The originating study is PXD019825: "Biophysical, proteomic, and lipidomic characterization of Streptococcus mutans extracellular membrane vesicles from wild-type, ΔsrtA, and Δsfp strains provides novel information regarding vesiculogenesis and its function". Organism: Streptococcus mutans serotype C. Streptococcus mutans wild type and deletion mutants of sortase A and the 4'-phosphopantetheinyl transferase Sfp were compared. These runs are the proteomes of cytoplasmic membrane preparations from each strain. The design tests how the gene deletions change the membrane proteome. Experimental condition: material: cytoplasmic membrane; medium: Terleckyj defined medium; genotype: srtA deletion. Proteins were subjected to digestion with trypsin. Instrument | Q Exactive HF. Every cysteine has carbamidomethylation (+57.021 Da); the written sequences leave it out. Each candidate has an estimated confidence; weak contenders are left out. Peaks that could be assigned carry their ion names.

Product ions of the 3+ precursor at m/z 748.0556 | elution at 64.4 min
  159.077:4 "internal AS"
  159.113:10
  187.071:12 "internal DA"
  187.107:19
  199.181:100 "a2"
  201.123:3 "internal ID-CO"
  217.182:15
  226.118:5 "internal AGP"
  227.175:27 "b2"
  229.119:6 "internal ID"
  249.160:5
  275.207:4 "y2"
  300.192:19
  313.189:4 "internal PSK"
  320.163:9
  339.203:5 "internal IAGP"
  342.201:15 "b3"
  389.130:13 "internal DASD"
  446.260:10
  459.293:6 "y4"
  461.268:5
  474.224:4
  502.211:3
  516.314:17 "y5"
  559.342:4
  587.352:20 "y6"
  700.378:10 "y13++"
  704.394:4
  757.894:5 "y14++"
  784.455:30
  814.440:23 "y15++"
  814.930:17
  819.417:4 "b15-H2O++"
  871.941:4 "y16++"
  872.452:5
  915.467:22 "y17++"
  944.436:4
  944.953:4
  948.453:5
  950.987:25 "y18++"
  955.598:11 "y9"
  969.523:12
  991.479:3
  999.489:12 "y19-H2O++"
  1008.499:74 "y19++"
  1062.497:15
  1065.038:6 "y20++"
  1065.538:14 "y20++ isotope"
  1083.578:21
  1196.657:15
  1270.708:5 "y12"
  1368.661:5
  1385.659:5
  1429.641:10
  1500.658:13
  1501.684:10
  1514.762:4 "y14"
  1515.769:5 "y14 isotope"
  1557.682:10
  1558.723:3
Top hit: IIDASDIDEAEDRVIAGPSKK - 0.99
PTMs: none
Calculated monoisotopic mass: 2241.1489 Da
Matched intensity: 61%
Backbone bonds with an ion: 14 of 20
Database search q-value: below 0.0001
Taxon: Streptococcus mutans
Observed mass: 2241.145 Da
Order not fixed by the main ion series: A10-D12, R13-I15, P18-S19